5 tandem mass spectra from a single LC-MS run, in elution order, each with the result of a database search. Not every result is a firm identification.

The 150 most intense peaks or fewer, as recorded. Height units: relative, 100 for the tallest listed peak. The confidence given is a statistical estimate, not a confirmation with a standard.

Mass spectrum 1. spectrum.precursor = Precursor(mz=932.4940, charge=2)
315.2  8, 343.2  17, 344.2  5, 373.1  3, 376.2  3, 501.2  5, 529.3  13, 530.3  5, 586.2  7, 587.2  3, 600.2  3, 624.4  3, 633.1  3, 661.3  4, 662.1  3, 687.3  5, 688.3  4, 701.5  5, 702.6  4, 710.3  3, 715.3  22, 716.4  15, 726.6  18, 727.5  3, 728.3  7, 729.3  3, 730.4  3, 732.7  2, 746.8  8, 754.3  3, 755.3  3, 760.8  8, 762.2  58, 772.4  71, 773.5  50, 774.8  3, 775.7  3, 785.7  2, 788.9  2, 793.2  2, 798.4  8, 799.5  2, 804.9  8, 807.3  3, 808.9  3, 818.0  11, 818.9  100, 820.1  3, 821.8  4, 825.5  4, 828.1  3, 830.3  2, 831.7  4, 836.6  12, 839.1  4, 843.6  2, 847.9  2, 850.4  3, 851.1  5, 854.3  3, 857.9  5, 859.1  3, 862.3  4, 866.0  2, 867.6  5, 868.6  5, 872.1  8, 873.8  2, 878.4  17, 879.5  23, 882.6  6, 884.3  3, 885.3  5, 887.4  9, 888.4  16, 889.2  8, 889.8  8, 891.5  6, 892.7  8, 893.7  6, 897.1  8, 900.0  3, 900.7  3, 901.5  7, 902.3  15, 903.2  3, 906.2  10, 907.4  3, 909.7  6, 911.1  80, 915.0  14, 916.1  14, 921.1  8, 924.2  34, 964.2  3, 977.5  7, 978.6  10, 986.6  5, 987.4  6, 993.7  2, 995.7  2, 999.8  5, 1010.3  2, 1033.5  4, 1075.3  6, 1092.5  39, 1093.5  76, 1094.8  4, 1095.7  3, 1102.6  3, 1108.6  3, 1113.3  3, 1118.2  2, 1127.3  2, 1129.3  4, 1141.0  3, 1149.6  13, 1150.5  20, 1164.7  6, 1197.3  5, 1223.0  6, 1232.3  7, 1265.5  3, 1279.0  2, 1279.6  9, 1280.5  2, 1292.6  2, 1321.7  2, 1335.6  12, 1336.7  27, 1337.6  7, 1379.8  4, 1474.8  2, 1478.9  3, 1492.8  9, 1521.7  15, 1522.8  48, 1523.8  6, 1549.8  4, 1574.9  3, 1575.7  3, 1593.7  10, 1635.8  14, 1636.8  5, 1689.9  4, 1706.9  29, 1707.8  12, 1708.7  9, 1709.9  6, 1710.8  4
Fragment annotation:
y(3)	373.1
y(5)	600.2
y(6)	701.5
y(7)	772.4
y(8)	887.4
y(10)	1149.6
y(12)	1335.6
y(13)	1521.7
b(1)	343.2
b(2)	529.3
b(3)	586.2
b(4)	715.3
b(5)	878.4
b(6)	977.5
b(7)	1092.5
b(13)	1689.9
y(7)-H2O	754.3
b(11)-NH3	1474.8
b(12)-NH3	1575.7
a(1)	315.2
a(2)	501.2
a(4)	687.3
a(5)	850.4
b(2) iso1	530.3
b(3) iso1	587.2
Potential peptides: {"(tmt)-LWGEYVDATNLTPR": "99%"}

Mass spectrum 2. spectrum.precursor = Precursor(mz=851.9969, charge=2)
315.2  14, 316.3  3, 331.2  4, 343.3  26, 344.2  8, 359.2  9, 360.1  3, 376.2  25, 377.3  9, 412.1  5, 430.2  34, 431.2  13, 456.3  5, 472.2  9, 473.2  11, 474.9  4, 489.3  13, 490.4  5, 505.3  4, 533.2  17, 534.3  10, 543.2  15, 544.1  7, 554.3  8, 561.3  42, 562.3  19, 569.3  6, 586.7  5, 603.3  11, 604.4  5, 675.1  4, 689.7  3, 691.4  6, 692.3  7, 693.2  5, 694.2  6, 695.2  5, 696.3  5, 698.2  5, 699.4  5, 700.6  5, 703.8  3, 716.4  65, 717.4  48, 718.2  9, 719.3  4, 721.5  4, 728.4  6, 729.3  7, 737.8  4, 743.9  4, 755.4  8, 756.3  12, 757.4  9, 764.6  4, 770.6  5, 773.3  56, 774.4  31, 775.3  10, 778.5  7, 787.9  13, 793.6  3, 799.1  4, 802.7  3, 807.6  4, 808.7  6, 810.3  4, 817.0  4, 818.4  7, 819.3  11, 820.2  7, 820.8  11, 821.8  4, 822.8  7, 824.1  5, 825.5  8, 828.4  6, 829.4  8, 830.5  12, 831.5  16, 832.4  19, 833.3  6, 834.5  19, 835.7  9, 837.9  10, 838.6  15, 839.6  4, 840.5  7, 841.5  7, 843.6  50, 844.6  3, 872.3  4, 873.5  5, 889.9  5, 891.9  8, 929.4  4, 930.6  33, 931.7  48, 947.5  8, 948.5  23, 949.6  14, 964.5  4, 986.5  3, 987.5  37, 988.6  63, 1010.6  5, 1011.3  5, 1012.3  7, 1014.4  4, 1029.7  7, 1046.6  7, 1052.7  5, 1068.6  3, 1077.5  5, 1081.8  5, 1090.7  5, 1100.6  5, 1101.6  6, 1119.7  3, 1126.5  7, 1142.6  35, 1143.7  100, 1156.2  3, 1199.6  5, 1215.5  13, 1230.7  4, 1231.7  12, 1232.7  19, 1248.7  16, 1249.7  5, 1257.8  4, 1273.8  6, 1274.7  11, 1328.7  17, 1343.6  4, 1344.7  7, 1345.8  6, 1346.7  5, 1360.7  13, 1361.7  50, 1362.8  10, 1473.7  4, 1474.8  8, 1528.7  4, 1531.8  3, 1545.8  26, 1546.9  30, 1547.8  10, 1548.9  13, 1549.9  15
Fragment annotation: no ion series assigned
Potential peptides: no reliable match

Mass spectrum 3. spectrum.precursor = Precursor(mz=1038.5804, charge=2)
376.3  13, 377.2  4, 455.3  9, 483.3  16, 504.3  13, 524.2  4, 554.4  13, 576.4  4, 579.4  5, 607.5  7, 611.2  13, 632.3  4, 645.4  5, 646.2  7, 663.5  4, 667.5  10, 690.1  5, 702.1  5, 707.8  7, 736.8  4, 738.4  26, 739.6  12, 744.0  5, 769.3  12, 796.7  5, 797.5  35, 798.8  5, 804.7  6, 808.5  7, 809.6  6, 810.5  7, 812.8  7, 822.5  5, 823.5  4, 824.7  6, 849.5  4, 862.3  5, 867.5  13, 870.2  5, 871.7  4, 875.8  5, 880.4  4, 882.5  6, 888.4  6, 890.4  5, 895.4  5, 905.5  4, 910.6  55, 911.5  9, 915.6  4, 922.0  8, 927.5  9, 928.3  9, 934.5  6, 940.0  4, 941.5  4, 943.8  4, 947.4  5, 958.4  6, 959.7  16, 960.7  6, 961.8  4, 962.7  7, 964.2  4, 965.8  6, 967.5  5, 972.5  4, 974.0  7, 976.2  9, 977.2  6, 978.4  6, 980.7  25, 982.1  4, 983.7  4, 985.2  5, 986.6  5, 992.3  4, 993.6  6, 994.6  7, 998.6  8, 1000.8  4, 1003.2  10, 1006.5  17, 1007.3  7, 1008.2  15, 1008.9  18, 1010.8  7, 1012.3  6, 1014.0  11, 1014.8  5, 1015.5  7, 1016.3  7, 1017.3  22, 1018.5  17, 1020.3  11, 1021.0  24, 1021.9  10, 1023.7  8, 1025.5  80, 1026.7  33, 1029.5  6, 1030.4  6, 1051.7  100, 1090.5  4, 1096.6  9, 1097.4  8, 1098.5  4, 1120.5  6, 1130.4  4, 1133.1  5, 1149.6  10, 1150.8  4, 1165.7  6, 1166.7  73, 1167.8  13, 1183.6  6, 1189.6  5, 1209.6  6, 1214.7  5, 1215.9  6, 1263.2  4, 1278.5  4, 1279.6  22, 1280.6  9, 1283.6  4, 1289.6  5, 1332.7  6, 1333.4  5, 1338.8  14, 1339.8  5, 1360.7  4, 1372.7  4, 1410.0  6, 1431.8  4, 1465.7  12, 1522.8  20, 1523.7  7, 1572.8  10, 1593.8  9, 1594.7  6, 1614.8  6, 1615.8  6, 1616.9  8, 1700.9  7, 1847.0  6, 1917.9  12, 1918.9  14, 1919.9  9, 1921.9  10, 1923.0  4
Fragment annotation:
y(1)	376.3
y(2)	504.3
y(3)	667.5
y(4)	738.4
y(5)	867.5
y(6)	980.7
y(7)	1051.7
y(8)	1166.7
y(9)	1279.6
y(10)	1465.7
y(11)	1522.8
y(12)	1593.8
b(3)	483.3
b(4)	554.4
b(7)	910.6
b(8)	1025.5
b(9)	1096.6
b(11)	1338.8
b(13)	1572.8
b(14)	1700.9
y(5)-H2O	849.5
y(8)-NH3	1149.6
a(3)	455.3
b(6) or y(12)^2	797.5
y(1) iso1	377.2
y(4) iso1	739.6
b(7) iso1	911.5
b(8) iso1	1026.7
y(8)-NH3 iso1	1150.8
y(8) iso1	1167.8
y(9) iso1	1280.6
b(11) iso1	1339.8
y(11) iso1	1523.7
y(12) iso1	1594.7
Potential peptides: {"(tmt)-GPVAGWIN(deam)ALEAYQK(tmt)": "99%"}

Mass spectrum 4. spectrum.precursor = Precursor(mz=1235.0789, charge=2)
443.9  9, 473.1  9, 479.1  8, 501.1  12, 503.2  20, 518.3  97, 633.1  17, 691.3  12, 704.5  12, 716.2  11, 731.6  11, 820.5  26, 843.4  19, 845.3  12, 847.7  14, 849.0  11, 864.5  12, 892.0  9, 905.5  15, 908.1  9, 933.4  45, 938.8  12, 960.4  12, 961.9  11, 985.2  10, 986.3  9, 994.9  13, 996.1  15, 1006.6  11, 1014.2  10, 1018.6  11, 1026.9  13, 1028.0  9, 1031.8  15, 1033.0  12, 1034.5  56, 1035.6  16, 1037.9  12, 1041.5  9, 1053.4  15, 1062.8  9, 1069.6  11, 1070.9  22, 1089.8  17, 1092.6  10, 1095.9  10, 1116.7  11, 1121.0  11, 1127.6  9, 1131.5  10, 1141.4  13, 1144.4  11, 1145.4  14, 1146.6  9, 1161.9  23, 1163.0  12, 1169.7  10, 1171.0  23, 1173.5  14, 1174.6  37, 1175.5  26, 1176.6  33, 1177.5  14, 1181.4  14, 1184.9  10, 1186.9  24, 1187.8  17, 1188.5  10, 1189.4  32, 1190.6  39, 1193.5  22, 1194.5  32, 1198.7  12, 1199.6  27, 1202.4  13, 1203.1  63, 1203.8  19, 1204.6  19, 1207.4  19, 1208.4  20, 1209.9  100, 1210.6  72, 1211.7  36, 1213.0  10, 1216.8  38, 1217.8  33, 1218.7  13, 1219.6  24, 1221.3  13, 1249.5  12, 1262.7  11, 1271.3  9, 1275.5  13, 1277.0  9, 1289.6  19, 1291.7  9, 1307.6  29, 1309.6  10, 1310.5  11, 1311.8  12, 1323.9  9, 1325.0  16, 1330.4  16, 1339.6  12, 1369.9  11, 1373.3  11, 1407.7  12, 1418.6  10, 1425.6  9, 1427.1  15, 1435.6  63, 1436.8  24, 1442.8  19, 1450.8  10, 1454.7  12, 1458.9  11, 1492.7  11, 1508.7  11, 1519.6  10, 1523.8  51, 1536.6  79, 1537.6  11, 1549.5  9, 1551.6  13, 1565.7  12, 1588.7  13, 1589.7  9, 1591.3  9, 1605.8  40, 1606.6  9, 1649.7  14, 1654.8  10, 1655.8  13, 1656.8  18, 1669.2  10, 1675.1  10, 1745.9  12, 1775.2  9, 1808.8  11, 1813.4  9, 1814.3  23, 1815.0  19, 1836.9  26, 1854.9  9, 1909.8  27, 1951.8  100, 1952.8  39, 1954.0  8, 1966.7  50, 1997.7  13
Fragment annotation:
y(4)	518.3
y(5)	633.1
y(11)	1275.5
y(12)	1435.6
y(13)	1536.6
y(14)	1649.7
y(16)	1909.8
y(17)	1966.7
b(2)	503.2
b(5)	820.5
b(6)	933.4
b(7)	1034.5
b(8)	1194.5
b(9)	1307.6
b(11)	1492.7
b(12)	1605.8
b(14)	1836.9
b(15)	1951.8
y(4)-NH3	501.1
y(8)-NH3	960.4
y(10)-NH3	1145.4
y(13)-NH3	1519.6
b(8)-H2O	1176.6
b(9)-H2O	1289.6
b(12)-NH3	1588.7
y(12)-NH3 or b(10)-NH3	1418.6
b(7) iso1	1035.6
y(10)-NH3 iso1	1146.6
b(8)-H2O iso1	1177.5
y(13) iso1	1537.6
b(12)-NH3 iso1	1589.7
b(15) iso1	1952.8
Potential peptides: {"(tmt)-SWGPYITC(cam)IQGLC(cam)AN(deam)NNDR": "95%"}

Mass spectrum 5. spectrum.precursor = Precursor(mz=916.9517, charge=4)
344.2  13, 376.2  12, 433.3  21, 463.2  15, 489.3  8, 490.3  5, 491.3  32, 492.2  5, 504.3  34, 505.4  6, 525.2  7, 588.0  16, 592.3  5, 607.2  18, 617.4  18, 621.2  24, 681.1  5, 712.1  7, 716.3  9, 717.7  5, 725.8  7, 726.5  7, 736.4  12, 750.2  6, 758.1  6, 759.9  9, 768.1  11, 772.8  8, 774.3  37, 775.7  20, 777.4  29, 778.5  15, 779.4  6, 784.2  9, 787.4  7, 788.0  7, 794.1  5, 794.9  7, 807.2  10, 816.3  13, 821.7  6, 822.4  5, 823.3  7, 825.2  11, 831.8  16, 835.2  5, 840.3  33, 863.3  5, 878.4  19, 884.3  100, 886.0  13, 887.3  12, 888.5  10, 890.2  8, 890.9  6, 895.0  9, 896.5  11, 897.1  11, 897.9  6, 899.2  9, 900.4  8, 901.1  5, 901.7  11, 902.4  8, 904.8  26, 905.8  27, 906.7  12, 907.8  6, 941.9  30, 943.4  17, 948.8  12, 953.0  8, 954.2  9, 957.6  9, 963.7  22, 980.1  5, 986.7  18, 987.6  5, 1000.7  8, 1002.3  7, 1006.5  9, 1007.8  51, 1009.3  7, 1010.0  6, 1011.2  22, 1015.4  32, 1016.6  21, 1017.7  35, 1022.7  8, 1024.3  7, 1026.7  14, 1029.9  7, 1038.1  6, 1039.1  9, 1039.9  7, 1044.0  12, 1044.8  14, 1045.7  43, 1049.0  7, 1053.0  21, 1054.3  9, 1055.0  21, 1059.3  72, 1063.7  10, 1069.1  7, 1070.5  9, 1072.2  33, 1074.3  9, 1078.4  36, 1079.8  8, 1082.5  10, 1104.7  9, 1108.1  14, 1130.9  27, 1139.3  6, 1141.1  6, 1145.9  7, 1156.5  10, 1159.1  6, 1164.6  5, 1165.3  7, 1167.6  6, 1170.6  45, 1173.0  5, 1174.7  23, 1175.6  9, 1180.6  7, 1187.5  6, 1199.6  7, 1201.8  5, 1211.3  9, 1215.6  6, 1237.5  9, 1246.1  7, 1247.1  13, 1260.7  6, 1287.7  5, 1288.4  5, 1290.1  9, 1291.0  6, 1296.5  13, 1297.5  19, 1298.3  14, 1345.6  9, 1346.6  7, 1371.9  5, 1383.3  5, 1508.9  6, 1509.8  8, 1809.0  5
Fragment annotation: no ion series assigned
Potential peptides: none found

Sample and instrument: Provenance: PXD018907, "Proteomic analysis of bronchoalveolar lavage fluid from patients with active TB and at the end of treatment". Source species: Homo sapiens. For digestion, trypsin was used. Peptides were fragmented with CID and the spectra were recorded on Orbitrap Fusion Lumos. Fragment m/z values are accurate only to about 0.5.